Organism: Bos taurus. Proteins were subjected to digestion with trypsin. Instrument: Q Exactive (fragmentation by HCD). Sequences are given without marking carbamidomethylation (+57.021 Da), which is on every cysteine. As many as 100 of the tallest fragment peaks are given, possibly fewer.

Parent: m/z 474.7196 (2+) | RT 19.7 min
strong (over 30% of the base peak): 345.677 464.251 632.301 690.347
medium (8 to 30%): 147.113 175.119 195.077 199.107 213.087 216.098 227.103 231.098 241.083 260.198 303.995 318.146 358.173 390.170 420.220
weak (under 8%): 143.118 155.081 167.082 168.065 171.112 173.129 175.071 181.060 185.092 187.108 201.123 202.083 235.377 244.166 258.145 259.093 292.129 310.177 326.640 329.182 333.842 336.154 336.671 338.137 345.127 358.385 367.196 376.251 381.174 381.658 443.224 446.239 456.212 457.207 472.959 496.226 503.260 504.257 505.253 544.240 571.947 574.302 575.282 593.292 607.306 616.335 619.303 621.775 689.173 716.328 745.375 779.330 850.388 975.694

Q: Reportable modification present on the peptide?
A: No modification to report.

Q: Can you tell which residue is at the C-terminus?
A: Lysine (K)

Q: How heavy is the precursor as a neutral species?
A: (m/z − 1.00728) × 2 = 947.425 Da.

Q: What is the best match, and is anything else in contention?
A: EEPEPGYK
ID confidence: 99%

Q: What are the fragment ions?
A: 147.113 is y1, 155.081 is int. PG, 199.107 is int. EP-CO, 227.103 is int. EP, 231.098 is a2, 241.083 is b2-H2O, 259.093 is b2, 310.177 is y2, 318.146 is int. PGY, 336.671 is y6-H2O^2, 338.137 is b3-H2O, 345.677 is y6^2, 367.196 is y3, 381.174 is int. PEPG, 446.239 is y4-H2O, 464.251 is y4, 544.240 is int. PEPGY, 575.282 is y5-H2O, 593.292 is y5, 690.347 is y6

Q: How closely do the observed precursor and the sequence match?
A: Calc. m/z 474.7191, error +1.1 ppm.

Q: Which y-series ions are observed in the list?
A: y1, y2, y3, y4, y5 and y6.

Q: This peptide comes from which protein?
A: Glutamine--tRNA ligase (QARS1, Q3MHH4), residues 621 to 628.

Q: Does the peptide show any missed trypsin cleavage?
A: Missed cleavages: none.